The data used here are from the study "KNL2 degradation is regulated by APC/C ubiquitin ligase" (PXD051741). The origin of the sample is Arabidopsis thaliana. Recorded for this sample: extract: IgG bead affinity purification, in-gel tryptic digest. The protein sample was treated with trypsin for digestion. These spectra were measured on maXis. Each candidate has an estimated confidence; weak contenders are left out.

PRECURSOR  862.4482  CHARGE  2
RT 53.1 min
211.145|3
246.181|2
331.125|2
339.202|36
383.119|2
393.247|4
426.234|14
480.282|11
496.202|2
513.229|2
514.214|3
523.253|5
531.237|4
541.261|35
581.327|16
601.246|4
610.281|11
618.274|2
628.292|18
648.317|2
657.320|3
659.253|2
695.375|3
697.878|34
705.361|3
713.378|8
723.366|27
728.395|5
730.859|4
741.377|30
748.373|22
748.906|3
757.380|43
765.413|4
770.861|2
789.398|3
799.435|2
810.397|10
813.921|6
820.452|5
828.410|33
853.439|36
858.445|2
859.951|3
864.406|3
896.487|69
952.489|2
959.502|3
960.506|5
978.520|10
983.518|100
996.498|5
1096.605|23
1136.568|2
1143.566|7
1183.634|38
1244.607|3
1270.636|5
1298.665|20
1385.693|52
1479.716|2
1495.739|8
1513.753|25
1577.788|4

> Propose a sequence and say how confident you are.
PIQSDSISPAFTSFVK (prob. 0.99)

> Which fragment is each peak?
[(211.15, "b2"), (246.18, "y2"), (331.13, "internal QSD"), (339.20, "b3"), (393.25, "y3"), (426.23, "b4"), (480.28, "y4"), (523.25, "b5-H2O"), (541.26, "b5"), (581.33, "y5"), (610.28, "b6-H2O"), (628.29, "b6"), (713.38, "a7"), (723.37, "b7-H2O"), (728.40, "y6"), (741.38, "b7"), (748.37, "y14-H2O(2+)"), (757.38, "y14(2+)"), (799.44, "y7"), (810.40, "b8-H2O"), (813.92, "y15(2+)"), (828.41, "b8"), (853.44, "precursor-H2O(2+)"), (896.49, "y8"), (983.52, "y9"), (996.50, "b10"), (1096.61, "y10"), (1143.57, "b11"), (1183.63, "y11"), (1244.61, "b12"), (1298.67, "y12"), (1385.69, "y13"), (1495.74, "y14-H2O"), (1513.75, "y14"), (1577.79, "b15")]

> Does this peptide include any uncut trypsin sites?
Missed cleavages: none.

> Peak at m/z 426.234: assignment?
The annotation at m/z 426.234 is b4, which stands for the first 4 residues (PIQS), charge 1+.

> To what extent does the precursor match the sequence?
The theoretical m/z is 862.4487, which gives an error of -0.6 ppm.

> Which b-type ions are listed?
b2, b3, b4, b5, b6, b7, b8, b10, b11, b12 and b15.